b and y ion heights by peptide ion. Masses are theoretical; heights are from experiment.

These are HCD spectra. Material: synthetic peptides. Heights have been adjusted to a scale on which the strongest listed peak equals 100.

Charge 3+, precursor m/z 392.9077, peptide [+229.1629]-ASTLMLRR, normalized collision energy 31
175.119 [90] [y1] 301.207 [10] [b1] 331.220 [8] [y2]
388.239 [26] [b2] 395.242 [4] [y6^2] 438.758 [18] [y7^2]
444.304 [10] [y3] 489.287 [100] [b3] 501.802 [14] [b7^2]
575.345 [10] [y4] 602.371 [44] [b4] 733.412 [18] [b5]
846.496 [6] [b6]

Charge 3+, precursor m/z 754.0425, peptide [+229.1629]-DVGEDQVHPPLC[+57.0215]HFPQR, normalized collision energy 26
175.119 [3] [y1] 345.197 [2] [b1] 400.230 [5] [y3]
444.266 [2] [b2] 527.766 [5] [y8^2] 547.299 [3] [y4]
555.275 [41] [b8^2] 576.293 [100] [y9^2] 603.801 [5] [b9^2]
630.330 [6] [b4] 644.822 [14] [y10^2] 684.358 [2] [y5]
708.870 [2] [b11^2] 745.357 [17] [b5] 758.385 [9] [y12^2]
788.885 [2] [b12^2] 815.899 [2] [y13^2] 844.388 [2] [y6]
857.414 [3] [b13^2] 873.415 [13] [b6] 930.949 [6] [b14^2]
957.472 [1] [y7] 958.465 [2] [y16^2] 972.484 [33] [b7]
1054.525 [10] [y8] 1109.542 [19] [b8] 1151.578 [32] [y9]
1288.637 [2] [y10]

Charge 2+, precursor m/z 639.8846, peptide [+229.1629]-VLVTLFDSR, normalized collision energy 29
175.119 [4] [y1] 262.151 [100] [y2] 329.239 [13] [b1]
442.323 [8] [b2] 541.391 [10] [b3] 637.330 [2] [y5]
642.439 [7] [b4] 738.378 [4] [y6] 755.523 [8] [b5]
837.446 [5] [y7] 902.591 [5] [b6] 950.531 [14] [y8]
1017.618 [75] [b7] 1104.650 [2] [b8]

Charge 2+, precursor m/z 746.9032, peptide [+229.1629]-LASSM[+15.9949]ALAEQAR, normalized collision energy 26
175.119 [46] [y1] 246.156 [6] [y2] 343.254 [100] [b1]
374.215 [60] [y3] 414.291 [57] [b2] 501.323 [23] [b3]
503.257 [10] [y4] 574.294 [14] [y5] 588.355 [13] [b4]
687.378 [15] [y6] 735.391 [13] [b5] 758.416 [21] [y7]
806.428 [16] [b6] 919.512 [24] [b7] 990.549 [18] [b8]
992.483 [8] [y9] 1079.515 [28] [y10] 1119.592 [30] [b9]
1150.552 [47] [y11] 1247.650 [8] [b10] 1318.687 [15] [b11]

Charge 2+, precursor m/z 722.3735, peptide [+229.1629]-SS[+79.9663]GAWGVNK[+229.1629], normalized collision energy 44
317.202 [75] [b1] 376.276 [94] [y1] 484.201 [6] [b2]
490.319 [100] [y2] 541.222 [7] [b3] 589.387 [28] [y3]
612.259 [11] [b4] 646.409 [73] [y4] 832.488 [27] [y5]
903.525 [4] [y6] 960.546 [12] [y7]

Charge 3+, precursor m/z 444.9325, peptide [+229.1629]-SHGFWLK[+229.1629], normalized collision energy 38
227.634 [100] [b2^2] 256.145 [58] [b3^2] 317.202 [20] [b1]
329.679 [6] [b4^2] 376.276 [99] [y1] 422.719 [3] [b5^2]
454.261 [18] [b2] 479.261 [2] [b6^2] 489.360 [80] [y2]
511.283 [56] [b3] 658.351 [22] [b4] 675.439 [17] [y3]
822.508 [1] [y4] 844.430 [1] [b5]

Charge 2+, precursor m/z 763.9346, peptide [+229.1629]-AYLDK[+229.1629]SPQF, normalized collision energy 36
294.145 [5] [y2] 301.207 [71] [b1] 391.198 [22] [y3]
464.271 [58] [b2] 478.230 [4] [y4] 525.323 [25] [b5^2]
568.839 [34] [b6^2] 577.355 [26] [b3] 617.366 [5] [b7^2]
681.395 [20] [b8^2] 692.382 [100] [b4] 835.488 [36] [y5]
950.514 [14] [y6] 1049.640 [5] [b5] 1063.599 [9] [y7]
1136.672 [4] [b6] 1226.662 [11] [y8]

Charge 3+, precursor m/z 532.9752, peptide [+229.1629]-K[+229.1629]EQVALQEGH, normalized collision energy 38
156.077 [100] [y1] 213.098 [31] [y2] 294.218 [3] [b1^2]
342.141 [6] [y3] 358.739 [9] [b2^2] 422.768 [20] [b3^2]
472.302 [31] [b4^2] 507.821 [73] [b5^2] 564.363 [42] [b6^2]
583.283 [1] [y5] 587.428 [2] [b1] 628.392 [37] [b7^2]
654.321 [2] [y6] 692.914 [15] [b8^2] 721.424 [16] [b9^2]
844.529 [2] [b3] 943.598 [3] [b4] 1014.635 [5] [b5]
1127.719 [4] [b6]

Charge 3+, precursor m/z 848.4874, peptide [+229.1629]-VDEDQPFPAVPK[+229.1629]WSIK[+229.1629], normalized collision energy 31
329.239 [12] [b1] 376.276 [40] [y1] 444.266 [19] [b2]
489.360 [10] [y2] 560.368 [6] [y5^2] 573.308 [7] [b3]
576.392 [10] [y3] 608.895 [100] [y6^2] 658.429 [21] [y7^2]
688.335 [47] [b4] 742.474 [38] [y9^2] 762.471 [11] [y4]
816.394 [66] [b5] 864.534 [20] [y11^2] 891.496 [12] [b12^2]
928.564 [13] [y12^2] 984.535 [9] [b13^2] 1028.051 [7] [b14^2]
1050.598 [11] [y14^2] 1060.515 [43] [b7] 1084.593 [8] [b15^2]
1108.112 [6] [y15^2] 1216.782 [71] [y6] 1228.605 [15] [b9]
1327.673 [23] [b10] 1483.940 [13] [y9]